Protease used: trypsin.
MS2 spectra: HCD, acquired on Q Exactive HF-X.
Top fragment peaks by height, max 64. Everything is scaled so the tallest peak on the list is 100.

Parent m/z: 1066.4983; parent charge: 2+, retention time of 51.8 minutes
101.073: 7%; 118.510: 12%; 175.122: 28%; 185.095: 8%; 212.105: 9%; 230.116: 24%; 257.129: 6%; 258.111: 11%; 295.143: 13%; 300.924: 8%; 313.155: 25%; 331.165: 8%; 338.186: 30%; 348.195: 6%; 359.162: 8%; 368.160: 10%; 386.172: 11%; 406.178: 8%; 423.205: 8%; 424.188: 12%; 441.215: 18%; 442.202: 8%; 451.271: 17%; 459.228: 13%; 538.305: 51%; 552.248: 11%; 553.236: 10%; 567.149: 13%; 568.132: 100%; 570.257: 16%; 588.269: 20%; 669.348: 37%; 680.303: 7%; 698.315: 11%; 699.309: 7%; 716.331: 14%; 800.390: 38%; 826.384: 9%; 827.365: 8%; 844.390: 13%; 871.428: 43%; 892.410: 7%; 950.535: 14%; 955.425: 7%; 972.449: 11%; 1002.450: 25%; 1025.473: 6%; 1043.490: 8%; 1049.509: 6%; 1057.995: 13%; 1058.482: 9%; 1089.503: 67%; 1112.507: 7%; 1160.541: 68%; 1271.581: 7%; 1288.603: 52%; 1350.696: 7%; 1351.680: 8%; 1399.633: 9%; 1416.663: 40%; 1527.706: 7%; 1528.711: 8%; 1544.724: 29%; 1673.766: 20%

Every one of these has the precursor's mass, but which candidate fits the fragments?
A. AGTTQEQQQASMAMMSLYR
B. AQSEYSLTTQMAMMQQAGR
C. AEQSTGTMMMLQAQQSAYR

Pick A, AGTTQEQQQASMAMMSLYR. The counts of b and y ions that match are 21 for A, 2 for B and 2 for C.

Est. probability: 99%
What each peak is: a2 at 101.073 | y1 at 175.122 | b3-18 at 212.105 | b3 at 230.116 | internal-QQ at 257.129 | internal-QE at 258.111 | b4-18 at 313.155 | b4 at 331.165 | y2 at 338.186 | internal-TQE at 359.162 | internal-QEQ-18 at 368.160 | internal-QEQ at 386.172 | b5-18 at 441.215 | b5-17 at 442.202 | y3 at 451.271 | b5 at 459.228 | y4 at 538.305 | b6-18 at 570.257 | b6 at 588.269 | y5 at 669.348 | b7-18 at 698.315 | b7-17 at 699.309 | b7 at 716.331 | y6 at 800.390 | b8-18 at 826.384 | b8-17 at 827.365 | b8 at 844.390 | y7 at 871.428 | y15-18^2 at 892.410 | b9-17 at 955.425 | b9 at 972.449 | b10-18 at 1025.473 | b10 at 1043.490 | y9 at 1089.503 | b11-18 at 1112.507 | y10 at 1160.541 | y11-17 at 1271.581 | y11 at 1288.603 | y12-17 at 1399.633 | y12 at 1416.663 | y13-17 at 1527.706 | y13-17 13C at 1528.711 | y13 at 1544.724 | y14 at 1673.766